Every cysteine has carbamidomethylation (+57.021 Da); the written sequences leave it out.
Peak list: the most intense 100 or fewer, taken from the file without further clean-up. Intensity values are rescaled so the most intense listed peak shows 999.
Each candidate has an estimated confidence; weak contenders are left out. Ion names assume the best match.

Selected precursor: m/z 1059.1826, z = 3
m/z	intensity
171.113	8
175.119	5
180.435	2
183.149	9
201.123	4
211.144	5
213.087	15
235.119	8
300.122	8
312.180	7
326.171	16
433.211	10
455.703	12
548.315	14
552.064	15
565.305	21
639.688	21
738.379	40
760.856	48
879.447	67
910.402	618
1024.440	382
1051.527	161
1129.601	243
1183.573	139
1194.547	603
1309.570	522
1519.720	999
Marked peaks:
y1 +R 175.119
y2 +H 312.180
y7 910.402
y7^2 455.703
y8 +N 1024.440
y10 +GL 1194.547
y11 +D 1309.570
y13 +PI 1519.720
b2 +IS 201.123
b5 +LPH 548.315
b10 1129.601
b10^2 565.305
internal-GL 171.113
internal-LP-CO 183.149
internal-LP 211.144
internal-PD 213.087
internal-PH 235.119
internal-PID 326.171
Candidates:
* ISLPHFLYASPDVSEPIDGLNPNEEEHR: 90%
Mods: none
Precursor error: +0.1 ppm
Explained intensity: 87%
Bonds covered: 10 of 27
Measured neutral mass: 3174.526 Da

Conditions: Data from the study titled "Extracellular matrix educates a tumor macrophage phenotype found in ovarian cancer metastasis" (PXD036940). The sample is from Homo sapiens. Decellularized tissue sections; ECM enriched, solubilized in 8 M urea, reduced, alkylated, Lys-C and trypsin digested; label-free nanoUPLC-MS/MS (Orbitrap), Mascot search. The sample: clinical group: ovarian cancer metastasis; extract: ECM enrichment, urea solubilization, trypsin digest. The protease here was trypsin. Source instrument: Q Exactive.